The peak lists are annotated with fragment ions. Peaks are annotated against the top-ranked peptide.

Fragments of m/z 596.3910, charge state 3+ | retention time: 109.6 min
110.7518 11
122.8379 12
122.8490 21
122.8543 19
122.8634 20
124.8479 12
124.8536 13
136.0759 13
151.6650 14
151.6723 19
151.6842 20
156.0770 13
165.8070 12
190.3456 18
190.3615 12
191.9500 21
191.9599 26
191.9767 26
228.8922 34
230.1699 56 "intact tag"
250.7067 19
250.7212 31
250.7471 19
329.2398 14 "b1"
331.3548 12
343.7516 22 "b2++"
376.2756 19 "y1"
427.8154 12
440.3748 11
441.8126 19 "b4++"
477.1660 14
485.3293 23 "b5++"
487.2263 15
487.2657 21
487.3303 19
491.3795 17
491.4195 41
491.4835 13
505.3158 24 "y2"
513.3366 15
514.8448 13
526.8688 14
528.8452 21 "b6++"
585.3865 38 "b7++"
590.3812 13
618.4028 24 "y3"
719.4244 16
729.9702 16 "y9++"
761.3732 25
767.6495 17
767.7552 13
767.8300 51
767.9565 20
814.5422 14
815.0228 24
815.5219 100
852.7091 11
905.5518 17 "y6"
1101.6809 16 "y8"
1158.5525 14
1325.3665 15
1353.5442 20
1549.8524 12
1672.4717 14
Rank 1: (+229.16)-VK(+229.16)PVSSIIEK(+229.16), almost certain, 99%
Modified residues: a TMT 6/10/11-plex tag on the N-terminus, a TMT 6/10/11-plex tag on K2 and a TMT 6/10/11-plex tag on K10
Calculated mass: 1786.1537 Da
Mass error: -1.4 ppm
From protein: GTP pyrophosphokinase (CYJ91_04865, A0A0E3CQT0)
Protein positions: 46-55
Order taken from the database: P3-V4

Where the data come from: Organism(s): Lacticaseibacillus rhamnosus. Recorded for this sample: strain: BS-Pro-8 (KCTC 15876BP); material: bacterial vesicles (extracellular vesicles and cell-derived vesicles, pooled); method: TMT 6-plex, nano-LC C18, Orbitrap Exploris 480; tmt channels: extracellular vesicles and cell-derived vesicles. enzyme=trypsin. MS2 fragmentation method: HCD.